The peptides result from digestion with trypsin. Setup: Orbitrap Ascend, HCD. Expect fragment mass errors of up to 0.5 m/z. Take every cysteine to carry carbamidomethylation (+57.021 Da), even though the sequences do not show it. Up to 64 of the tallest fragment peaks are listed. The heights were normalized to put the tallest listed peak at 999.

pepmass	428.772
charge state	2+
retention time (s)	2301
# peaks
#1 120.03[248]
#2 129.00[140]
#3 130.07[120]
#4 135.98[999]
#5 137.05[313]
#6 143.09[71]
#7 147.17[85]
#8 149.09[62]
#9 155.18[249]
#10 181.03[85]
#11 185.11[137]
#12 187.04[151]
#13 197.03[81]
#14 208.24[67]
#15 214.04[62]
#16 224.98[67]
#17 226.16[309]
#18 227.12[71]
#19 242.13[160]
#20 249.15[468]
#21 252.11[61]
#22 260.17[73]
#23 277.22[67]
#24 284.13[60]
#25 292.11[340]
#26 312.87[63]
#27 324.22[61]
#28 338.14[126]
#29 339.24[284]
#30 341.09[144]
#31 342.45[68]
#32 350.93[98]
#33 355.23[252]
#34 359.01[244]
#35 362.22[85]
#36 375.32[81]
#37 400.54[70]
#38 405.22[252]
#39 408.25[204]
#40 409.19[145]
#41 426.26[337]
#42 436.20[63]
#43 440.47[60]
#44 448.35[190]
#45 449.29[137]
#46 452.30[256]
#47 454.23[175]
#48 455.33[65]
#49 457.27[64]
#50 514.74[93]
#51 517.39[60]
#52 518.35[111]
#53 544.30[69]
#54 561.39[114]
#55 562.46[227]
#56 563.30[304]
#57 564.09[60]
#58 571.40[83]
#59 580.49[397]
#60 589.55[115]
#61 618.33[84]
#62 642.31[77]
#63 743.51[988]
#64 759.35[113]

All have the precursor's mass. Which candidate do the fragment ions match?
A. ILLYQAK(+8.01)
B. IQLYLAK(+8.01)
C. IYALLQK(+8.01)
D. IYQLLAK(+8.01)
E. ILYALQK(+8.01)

The answer is D. Tally of matched b and y ions: 5 for A, 8 for B, 4 for C, 10 for D and 3 for E.

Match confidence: 0.99
Assignments: 135.98 [immonium Y], 743.51 [y_6], 249.15 [a_2], 580.49 [y_5], 226.16 [y_2], 339.24 [y_3], 452.30 [y_4], 405.22 [b_3], 155.18 [y_1], 518.35 [b_4], 208.24 [y_2-H2O], 277.22 [b_2]